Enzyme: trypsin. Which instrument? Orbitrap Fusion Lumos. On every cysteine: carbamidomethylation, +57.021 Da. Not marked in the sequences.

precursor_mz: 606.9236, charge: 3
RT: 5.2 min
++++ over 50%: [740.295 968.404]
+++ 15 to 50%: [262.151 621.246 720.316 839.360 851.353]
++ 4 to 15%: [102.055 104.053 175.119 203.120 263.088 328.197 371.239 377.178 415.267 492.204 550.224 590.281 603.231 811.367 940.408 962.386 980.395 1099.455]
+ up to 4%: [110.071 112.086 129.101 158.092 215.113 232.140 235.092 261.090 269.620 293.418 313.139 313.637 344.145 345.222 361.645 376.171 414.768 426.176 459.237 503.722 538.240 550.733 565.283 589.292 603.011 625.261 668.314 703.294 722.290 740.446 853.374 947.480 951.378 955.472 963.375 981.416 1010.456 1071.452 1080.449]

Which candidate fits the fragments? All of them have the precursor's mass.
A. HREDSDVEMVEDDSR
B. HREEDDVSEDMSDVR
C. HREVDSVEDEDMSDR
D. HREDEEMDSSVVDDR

The answer is A.

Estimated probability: 99%
Annotated peaks:
ion	m/z
Imm-E	102.06
Imm-M	104.05
Imm-H	110.07
Imm-R-NH3	112.09
y1-NH3	158.09
y1	175.12
internal EM	261.09
y2	262.15
b4 2+	269.62
b5 2+	313.14
internal DVE	344.15
b6-H2O 2+	361.65
y3	377.18
y7 2+	426.18
y4	492.20
b4	538.24
b9 2+	550.22
y5-H2O	603.23
y5	621.25
b5	625.26
y6-NH3	703.29
y6	720.32
b6-H2O	722.29
b6	740.30
a7	811.37
b7	839.36
y7	851.35
a8	940.41
b8-NH3	951.38
y8-H2O	962.39
y8-NH3	963.38
b8	968.40
y8	980.40
a9	1071.45
b9	1099.46